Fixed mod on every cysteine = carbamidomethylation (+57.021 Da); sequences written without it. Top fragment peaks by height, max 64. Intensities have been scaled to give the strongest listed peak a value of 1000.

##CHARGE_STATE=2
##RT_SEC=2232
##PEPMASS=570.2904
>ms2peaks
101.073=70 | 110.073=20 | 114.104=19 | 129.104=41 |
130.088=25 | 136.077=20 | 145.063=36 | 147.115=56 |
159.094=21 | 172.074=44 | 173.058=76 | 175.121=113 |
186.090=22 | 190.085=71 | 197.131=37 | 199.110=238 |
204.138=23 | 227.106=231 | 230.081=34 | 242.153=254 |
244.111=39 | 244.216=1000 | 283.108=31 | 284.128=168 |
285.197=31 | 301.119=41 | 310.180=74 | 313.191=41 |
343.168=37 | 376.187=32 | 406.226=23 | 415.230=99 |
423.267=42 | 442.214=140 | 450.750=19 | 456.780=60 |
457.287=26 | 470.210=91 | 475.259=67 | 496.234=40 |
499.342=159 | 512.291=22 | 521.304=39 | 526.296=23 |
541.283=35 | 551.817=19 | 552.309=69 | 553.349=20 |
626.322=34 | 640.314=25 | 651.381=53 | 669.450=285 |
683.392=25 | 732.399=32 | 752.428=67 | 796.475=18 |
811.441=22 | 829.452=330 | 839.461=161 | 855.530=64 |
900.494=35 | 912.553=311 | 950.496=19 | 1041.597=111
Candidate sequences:
* DGQSTVELYK: 99%
Mods: none
Calculated monoisotopic mass: 1138.5506 Da
Precursor mass error: +13.7 ppm
Intensity explained: 17%
Bond coverage: 8 of 9
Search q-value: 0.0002
Protein: LTA synthase family protein (RAK27_01145, A0AAW9K4K4)
Protein positions: 684-693
Protein's organism: Carnobacterium maltaromaticum
Neutral mass: 1138.566 Da
Order not fixed by the main ion series: D1-G2
Peak annotations: 147.115: y1 | 310.180: y2 | 423.267: y3 | 552.309: y4 | 651.381: y5 | 752.428: y6 | 839.461: y7 | 173.058: b2 | 301.119: b3 | 129.104: y1-18 | 130.088: y1-17 | 950.496: y8-17 | 475.259: y8-18^2+ | 283.108: b3-18 | 145.063: a2 | 101.073: Imm-Q | 136.077: Imm-Y

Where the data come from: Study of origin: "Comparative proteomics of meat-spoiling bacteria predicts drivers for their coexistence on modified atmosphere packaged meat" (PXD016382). Sample conditions: material: bacterial cells; medium: meat simulation medium; time: exponential growth phase. For digestion, trypsin was used. MS instrument: Q Exactive HF-X | fragmentation: HCD.